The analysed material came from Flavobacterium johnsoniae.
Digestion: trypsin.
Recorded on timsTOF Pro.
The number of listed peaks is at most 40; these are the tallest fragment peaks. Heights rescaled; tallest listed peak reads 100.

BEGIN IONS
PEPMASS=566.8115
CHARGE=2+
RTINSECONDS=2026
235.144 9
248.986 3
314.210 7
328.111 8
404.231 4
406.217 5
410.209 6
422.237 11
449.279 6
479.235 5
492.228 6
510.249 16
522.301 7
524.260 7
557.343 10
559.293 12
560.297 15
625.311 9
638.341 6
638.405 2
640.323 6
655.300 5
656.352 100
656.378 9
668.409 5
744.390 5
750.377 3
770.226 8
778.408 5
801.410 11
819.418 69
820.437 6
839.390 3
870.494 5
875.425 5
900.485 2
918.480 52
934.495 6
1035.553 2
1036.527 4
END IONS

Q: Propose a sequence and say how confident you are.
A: TLVYPHQFK (confident)

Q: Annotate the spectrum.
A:
y3 +QFK: 422.24
y4 +H: 559.29
y5 +P: 656.35
y6 +Y: 819.42
y6++: 410.21
y7 +V: 918.48
b3 +TLV: 314.21
y3-H2O: 404.23

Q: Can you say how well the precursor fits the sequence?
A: A theoretical m/z of 566.8111 puts the error at +0.7 ppm.